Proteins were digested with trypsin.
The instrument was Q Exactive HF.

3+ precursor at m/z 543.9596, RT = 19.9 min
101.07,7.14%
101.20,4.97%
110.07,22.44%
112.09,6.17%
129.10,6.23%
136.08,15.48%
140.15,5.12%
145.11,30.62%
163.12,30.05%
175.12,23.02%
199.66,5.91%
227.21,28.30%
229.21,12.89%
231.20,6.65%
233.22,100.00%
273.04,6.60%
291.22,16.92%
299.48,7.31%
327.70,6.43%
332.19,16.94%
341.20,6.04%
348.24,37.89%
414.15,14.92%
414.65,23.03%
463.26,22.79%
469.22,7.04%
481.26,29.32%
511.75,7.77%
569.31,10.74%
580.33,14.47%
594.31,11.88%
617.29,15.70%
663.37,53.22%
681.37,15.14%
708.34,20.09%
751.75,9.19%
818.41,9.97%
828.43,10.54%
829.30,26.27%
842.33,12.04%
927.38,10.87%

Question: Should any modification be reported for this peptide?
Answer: Yes. Mods: an iTRAQ 4-plex tag on the N-terminus and an iTRAQ 4-plex tag on K13.

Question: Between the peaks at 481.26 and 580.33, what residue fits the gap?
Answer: Delta = 99.07; match: valine (V) (residue mass 99.07).

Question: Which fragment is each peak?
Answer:
mz,ion
101.07,immonium Q
110.07,immonium H
145.11,tag ion
291.22,y1+
332.19,b6-H2O++
341.20,b6++
348.24,y2+
463.26,y3+
481.26,b4+
580.33,b5+
594.31,y4+
663.37,b6-H2O+
681.37,b6+
708.34,y5+
818.41,y6-H2O+

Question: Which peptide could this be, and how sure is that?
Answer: (itraq4)-HGAAVTLQNMDGK(itraq4)
Confidence: 0.99

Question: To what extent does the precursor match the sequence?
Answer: Error +1.3 ppm vs. calculated m/z 543.9589.

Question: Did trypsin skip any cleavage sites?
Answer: Zero.

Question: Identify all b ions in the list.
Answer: b4, b5 and b6.

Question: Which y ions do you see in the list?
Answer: y1, y2, y3, y4 and y5.